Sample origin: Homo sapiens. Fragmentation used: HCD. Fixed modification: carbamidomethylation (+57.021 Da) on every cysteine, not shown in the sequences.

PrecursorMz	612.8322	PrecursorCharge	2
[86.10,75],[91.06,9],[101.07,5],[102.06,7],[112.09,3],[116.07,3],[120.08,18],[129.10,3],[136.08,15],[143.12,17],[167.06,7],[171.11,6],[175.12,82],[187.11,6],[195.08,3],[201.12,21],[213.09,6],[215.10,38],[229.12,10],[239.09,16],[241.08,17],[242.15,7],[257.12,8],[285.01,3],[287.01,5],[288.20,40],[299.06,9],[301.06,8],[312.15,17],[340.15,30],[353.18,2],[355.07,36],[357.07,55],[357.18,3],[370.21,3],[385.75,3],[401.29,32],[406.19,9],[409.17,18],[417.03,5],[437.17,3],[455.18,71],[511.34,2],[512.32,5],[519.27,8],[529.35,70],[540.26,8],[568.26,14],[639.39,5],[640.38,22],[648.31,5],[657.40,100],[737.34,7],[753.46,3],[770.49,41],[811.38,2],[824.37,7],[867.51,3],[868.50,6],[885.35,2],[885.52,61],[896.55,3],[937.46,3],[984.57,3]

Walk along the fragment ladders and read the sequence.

For precursor m/z 612.8322 and charge 2+: neutral mass 1223.650 Da.

The y series goes from the C-terminus, and its starting value is water plus a proton (19.018):
y1 175.12: +156.10 = R
y2 288.20: +113.08 = L/I
y3 401.29: +113.09 = L/I
y4 529.35: +128.06 = Q
y5 657.40: +128.05 = Q
y6 770.49: +113.09 = L/I
y7 885.52: +115.03 = D
y8 984.57: +99.05 = V
From the last y ion to the intact peptide (MH+): 240.09 = a gap of unknown composition

b ladder, starting at 1.007 for a proton, read from the N-terminus:
b ion 241.08: +240.07 = a gap of unknown composition
b ion 340.15: +99.07 = V
b ion 455.18: +115.03 = D
b ion 568.26: +113.08 = L/I
b ion 937.46: +369.20 = a gap of unknown composition
Subtracting water and the last b ion from MH+: 269.19 = maybe L/I + R; order not shown

Partial sequence: <240.07>VDLQQLLR. Any L could be I.

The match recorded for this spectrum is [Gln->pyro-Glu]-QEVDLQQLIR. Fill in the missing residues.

[Gln->pyro-Glu]-QE weighs 240.075, for the gap of 240.07.
The peptide's calculated mass is 1223.651 Da.

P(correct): 99%
Fragment matches: 175.12 (y1), 288.20 (y2), 401.29 (y3), 529.35 (y4), 657.40 (y5), 770.49 (y6), 385.75 (y6²⁺), 885.52 (y7), 984.57 (y8), 241.08 (b2), 340.15 (b3), 455.18 (b4), 568.26 (b5), 937.46 (b8), 511.34 (y4-H2O), 512.32 (y4-NH3), 640.38 (y5-NH3), 753.46 (y6-NH3), 867.51 (y7-H2O), 437.17 (b4-H2O), 213.09 (a2), 312.15 (a3), 540.26 (a5), 187.11 (VD-CO internal), 201.12 (EV-CO internal), 215.10 (VD internal), 229.12 (EV internal), 242.15 (LQ internal), 257.12 (QQ internal), 357.18 (DLQ internal), 370.21 (LQQ internal), 86.10 (immonium L/I), 101.07 (immonium Q), 102.06 (immonium E), 112.09 (immonium R-NH3)